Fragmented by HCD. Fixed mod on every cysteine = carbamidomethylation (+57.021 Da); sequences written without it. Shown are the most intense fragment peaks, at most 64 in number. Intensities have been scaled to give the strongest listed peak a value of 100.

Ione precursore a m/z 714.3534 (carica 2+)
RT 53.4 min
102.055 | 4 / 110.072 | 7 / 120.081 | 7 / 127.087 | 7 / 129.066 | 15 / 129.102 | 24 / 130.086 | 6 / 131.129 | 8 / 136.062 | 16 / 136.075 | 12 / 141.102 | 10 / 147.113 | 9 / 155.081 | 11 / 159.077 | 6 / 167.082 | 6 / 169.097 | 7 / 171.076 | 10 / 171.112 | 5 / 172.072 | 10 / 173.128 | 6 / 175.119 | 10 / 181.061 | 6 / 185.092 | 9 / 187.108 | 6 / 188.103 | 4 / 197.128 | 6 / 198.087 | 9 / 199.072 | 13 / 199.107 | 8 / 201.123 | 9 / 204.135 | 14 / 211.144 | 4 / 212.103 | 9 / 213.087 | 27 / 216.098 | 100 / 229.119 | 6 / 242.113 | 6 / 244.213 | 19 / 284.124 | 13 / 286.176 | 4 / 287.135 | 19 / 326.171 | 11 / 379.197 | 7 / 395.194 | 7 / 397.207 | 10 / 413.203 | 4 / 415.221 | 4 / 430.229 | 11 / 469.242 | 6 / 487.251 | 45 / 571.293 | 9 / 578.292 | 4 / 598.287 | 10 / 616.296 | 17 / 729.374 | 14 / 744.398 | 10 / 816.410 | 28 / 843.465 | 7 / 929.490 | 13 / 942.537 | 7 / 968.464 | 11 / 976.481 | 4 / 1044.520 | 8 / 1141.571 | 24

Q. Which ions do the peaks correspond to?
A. 216.098 is b2 | 487.251 is y5 | 816.410 is y8 | 213.087 is internal PD | 129.102 is y1-H2O | 1141.571 is y11 | 287.135 is b3 | 616.296 is y6 | 204.135 is y2 | 729.374 is y7 | 284.124 is internal APD | 199.072 is b2-NH3 | 929.490 is y9 | 155.081 is internal GP | 326.171 is internal PDL | 430.229 is y4 | 141.102 is internal AP-CO | 598.287 is y6-H2O | 397.207 is internal APDL | 201.123 is internal LS | 185.092 is internal PD-CO | 147.113 is y1 | 198.087 is b2-H2O | 571.293 is y11++ | 1044.520 is y10 | 127.087 is internal GP-CO | 169.097 is internal AP | 469.242 is y5-H2O | 173.128 is internal LS-CO | 229.119 is internal DL | 130.086 is y1-NH3 | 187.108 is y2-NH3 | 188.103 is a2 | 102.055 is immonium E | 413.203 is y4-NH3

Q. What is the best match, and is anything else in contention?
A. TNAPDLSLEGPEGK
Conf.: confident, 99%

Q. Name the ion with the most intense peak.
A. The peak at m/z 216.098 is the ion b2, which here means the first 2 residues (TN), charge 1+.

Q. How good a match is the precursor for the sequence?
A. theoretical_mz=714.3543; error=-1.2 ppm.

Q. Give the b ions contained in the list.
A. b2 and b3.